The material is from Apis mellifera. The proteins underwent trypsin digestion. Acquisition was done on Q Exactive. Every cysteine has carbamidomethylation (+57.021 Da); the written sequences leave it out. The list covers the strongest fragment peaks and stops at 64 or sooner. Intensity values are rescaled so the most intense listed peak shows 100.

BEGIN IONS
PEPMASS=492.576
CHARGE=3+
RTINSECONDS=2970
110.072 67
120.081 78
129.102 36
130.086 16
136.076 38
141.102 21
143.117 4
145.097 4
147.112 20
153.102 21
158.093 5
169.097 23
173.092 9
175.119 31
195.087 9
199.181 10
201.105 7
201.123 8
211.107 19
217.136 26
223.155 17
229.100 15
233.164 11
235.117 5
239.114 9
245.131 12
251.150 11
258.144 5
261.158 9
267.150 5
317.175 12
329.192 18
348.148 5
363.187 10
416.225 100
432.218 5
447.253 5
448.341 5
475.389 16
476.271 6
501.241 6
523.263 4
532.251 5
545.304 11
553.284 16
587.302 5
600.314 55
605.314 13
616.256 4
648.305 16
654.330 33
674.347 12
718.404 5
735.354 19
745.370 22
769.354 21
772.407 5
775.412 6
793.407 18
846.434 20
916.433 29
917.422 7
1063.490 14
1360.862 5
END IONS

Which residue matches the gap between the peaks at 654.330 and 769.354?
A gap of 115.024 fits aspartate (D), residue mass 115.027.

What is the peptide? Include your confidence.
APMLFFDTHPSGR
ID confidence: 99%
Alternative assignments: n/a

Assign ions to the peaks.
| m/z | ion |
|---|---|
| 110.072 | immonium H |
| 120.081 | immonium F |
| 141.102 | a2 |
| 158.093 | y1-NH3 |
| 169.097 | b2 |
| 175.119 | y1 |
| 201.105 | PM-CO internal |
| 217.136 | ML-CO internal |
| 229.100 | PM internal |
| 233.164 | LF-CO internal |
| 239.114 | TH internal |
| 245.131 | ML internal |
| 261.158 | LF internal |
| 416.225 | y4 |
| 532.251 | y9²⁺ |
| 553.284 | y5 |
| 654.330 | y6 |
| 769.354 | y7 |
| 916.433 | y8 |
| 1063.490 | y9 |
Probably co-isolated: HPMSYLPFGDGPR [z=3] - b2 235.117, y3 329.192, y5 501.241, b5 616.256, y6 648.305